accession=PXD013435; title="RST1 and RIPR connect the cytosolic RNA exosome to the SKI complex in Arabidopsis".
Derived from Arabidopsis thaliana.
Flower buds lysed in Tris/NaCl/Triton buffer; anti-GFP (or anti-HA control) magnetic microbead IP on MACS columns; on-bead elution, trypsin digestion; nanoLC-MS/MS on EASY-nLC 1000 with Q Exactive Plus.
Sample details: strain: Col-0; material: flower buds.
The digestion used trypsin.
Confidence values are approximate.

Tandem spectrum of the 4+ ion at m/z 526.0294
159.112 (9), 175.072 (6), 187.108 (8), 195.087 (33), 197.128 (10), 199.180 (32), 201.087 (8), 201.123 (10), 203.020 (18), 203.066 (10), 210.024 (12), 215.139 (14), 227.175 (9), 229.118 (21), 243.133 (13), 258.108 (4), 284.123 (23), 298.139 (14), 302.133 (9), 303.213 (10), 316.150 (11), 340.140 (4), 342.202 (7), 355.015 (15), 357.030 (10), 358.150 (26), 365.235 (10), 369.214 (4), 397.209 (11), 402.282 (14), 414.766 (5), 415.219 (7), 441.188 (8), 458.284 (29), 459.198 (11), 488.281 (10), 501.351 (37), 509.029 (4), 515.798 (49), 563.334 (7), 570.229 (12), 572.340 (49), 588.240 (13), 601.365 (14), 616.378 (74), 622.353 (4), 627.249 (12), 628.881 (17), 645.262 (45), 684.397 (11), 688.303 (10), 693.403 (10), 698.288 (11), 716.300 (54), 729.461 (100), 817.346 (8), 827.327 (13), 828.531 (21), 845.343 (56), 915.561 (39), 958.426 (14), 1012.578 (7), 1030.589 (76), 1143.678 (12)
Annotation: y2 303.213 | y3 402.282 | y4 501.351 | y5 616.378 | y6 729.461 | y6++ 365.235 | y7 828.531 | y7++ 414.766 | y8 915.561 | y8++ 458.284 | y9 1030.589 | y9++ 515.798 | y10 1143.678 | y10++ 572.340 | y11++ 628.881 | y12++ 693.403 | b2 195.087 | b3 358.150 | b4 459.198 | b5 588.240 | b6 645.262 | b7 716.300 | b8 845.343 | b9 958.426 | y9-H2O 1012.578 | y10-H2O++ 563.334 | y12-H2O++ 684.397 | b3-H2O 340.140 | b4-H2O 441.188 | b5-H2O 570.229 | b6-H2O 627.249 | b7-H2O 698.288 | b8-H2O 827.327 | a7 688.303 | a8 817.346 | int. SV-CO 159.112 | int. DS-CO 175.072 | int. SV 187.108 | int. LI-CO 199.180 | int. AE 201.087 | int. ID-CO 201.123 | int. DS 203.066 | int. EL-CO 215.139 | int. LI 227.175 | int. ID 229.118 | int. EL 243.133 | int. EGA 258.108 | int. DSV-H2O 284.123 | int. IDS-H2O 298.139 | int. DSV 302.133 | int. IDS 316.150 | int. LID 342.202 | int. IDSV 415.219
Plausible peptides:
  GHYTEGAELIDSVLDVVRK - firm
Modified residues: none | Chemical formula: C92H149N25O31 | Error: +1.6 ppm | Matched intensity: 91% | Backbone bonds with an ion: 16 of 18 | Precursor neutral mass: 2100.088 Da